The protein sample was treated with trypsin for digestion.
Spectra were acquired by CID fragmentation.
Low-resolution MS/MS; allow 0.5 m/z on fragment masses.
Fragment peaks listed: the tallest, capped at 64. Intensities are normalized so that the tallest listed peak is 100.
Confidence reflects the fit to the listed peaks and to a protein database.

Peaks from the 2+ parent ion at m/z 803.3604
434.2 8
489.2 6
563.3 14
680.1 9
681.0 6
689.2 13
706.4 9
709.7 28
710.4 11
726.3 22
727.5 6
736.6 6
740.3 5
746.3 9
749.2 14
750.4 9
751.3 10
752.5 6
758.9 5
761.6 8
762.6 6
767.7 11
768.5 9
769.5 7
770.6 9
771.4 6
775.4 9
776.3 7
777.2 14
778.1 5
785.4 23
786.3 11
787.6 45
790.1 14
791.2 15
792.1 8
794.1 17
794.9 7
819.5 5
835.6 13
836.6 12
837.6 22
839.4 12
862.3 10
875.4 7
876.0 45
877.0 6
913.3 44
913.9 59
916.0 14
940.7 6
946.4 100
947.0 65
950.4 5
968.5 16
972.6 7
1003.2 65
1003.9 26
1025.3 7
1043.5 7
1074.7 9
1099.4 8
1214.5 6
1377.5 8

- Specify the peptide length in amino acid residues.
  12 residues long.

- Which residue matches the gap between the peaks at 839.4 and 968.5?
  They sit 129.1 apart, and that matches glutamate (E) (residue mass 129.0).

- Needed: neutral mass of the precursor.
  The expression (m/z − 1.00728) × 2 evaluates to 1604.706 Da.

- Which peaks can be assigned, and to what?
  434.2 = y3 | 489.2 = b4-H2O | 563.3 = y4 | 689.2 = y10 2+ | 726.3 = y5 | 727.5 = y5 iso1 | 749.2 = b6-H2O | 750.4 = b6-H2O iso1 | 839.4 = y6 | 862.3 = b7-H2O | 950.4 = y7-H2O | 968.5 = y7 | 1025.3 = b8-H2O | 1043.5 = b8 | 1099.4 = y8 | 1214.5 = y9 | 1377.5 = y10

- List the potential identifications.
  EVYDMELYEWTK
Confidence in the match: confident, 99%

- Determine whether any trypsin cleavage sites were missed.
  None present.

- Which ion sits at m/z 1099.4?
  The ion observed at m/z 1099.4 is y8. It represents the last 8 residues (MELYEWTK), charge 1+.

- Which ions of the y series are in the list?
  y3, y4, y5, y6, y7, y8, y9 and y10.

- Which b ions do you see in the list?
  b8.